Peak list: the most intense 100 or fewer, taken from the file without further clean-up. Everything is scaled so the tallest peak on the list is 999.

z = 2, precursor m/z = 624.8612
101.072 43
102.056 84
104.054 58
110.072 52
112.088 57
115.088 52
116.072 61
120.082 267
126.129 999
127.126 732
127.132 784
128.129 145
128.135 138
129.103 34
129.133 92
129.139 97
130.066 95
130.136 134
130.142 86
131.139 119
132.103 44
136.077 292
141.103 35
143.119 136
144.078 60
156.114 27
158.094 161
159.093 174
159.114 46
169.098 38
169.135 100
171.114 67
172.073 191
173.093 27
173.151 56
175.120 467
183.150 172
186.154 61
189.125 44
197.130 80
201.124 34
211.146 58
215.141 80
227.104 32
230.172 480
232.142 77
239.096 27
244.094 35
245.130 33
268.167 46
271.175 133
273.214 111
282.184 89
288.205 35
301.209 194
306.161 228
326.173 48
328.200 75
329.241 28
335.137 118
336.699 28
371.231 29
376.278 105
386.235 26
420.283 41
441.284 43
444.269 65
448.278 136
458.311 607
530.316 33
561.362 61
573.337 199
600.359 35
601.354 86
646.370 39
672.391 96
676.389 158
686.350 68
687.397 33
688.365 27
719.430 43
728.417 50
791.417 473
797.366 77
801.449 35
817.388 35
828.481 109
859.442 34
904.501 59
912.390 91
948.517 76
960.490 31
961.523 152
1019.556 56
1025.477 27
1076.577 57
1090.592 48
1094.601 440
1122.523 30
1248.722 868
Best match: (tmt)-AFLDDLGLR 99%
PTMs: a TMT 6/10/11-plex tag on the N-terminus | Calculated mass: 1247.7077 Da | Precursor error: +0.1 ppm | Matched intensity: 63% | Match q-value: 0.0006 | Species: Cupriavidus necator | Precursor neutral mass: 1247.708 Da
Peak annotations:
* 175.120 = y1
* 288.205 = y2
* 458.311 = y4
* 573.337 = y5
* 688.365 = y6
* 801.449 = y7
* 948.517 = y8
* 301.209 = b1
* 448.278 = b2
* 561.362 = b3
* 676.389 = b4
* 791.417 = b5
* 904.501 = b6
* 961.523 = b7
* 158.094 = y1-17
* 271.175 = y2-17
* 328.200 = y3-17
* 441.284 = y4-17
* 273.214 = a1
* 420.283 = a2
* 1248.722 = prec
* 112.088 = imm(R-17)
* 120.082 = imm(F)
* 230.172 = cleaved tag
* 126.129 = reporter
* 127.126 = reporter
* 127.132 = reporter
* 128.129 = reporter
* 128.135 = reporter
* 129.133 = reporter
* 129.139 = reporter
* 130.136 = reporter
* 130.142 = reporter
* 131.139 = reporter

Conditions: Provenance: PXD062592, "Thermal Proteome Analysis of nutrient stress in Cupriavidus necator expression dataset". Sample: Cupriavidus necator H16. Digested with trypsin. The instrument was Q Exactive. Note that fragments of known charge are reported as if singly charged.